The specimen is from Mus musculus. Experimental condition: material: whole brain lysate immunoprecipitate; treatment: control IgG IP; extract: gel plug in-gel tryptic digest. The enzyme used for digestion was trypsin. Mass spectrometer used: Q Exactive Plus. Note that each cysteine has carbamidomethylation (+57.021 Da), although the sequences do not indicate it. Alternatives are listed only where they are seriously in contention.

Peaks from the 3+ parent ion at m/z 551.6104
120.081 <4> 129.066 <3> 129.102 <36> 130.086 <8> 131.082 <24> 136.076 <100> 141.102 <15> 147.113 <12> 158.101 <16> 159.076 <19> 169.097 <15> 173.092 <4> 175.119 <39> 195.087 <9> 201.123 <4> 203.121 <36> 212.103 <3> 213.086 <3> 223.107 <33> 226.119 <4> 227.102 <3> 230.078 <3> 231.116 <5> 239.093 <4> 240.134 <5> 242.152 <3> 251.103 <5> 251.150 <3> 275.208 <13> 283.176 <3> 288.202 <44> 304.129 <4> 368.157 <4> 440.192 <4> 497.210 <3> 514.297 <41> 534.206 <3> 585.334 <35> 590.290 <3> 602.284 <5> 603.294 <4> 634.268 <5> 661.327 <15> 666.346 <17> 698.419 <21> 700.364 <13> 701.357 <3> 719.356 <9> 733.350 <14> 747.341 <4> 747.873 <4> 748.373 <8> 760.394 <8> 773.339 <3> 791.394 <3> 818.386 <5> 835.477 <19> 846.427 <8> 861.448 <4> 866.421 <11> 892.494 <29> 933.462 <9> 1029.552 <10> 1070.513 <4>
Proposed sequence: ASYSSQHGHLAPELR [secure]
Chemical formula: C71H109N23O23
Precursor mass error: +1.6 ppm
From protein: Catenin delta-2 (Ctnnd2, O35927)
Protein positions: 394-408
Stretches of unproven order: S4-Q6, P12-E13
Peak annotations: 136.08 -> immonium Y; 288.20 -> y2; 514.30 -> y4; 175.12 -> y1; 585.33 -> y5; 223.11 -> SY-CO internal; 892.49 -> y8; 131.08 -> a2; 698.42 -> y6; 835.48 -> y7; 159.08 -> b2; 666.35 -> y12 2+; 169.10 -> AP internal; 141.10 -> AP-CO internal; 1029.55 -> y9; 195.09 -> HG internal; 251.10 -> SY internal; 747.87 -> y13 2+; 304.13 -> b3-H2O; 227.10 -> PE internal; 251.15 -> HL internal; 791.39 -> y14 2+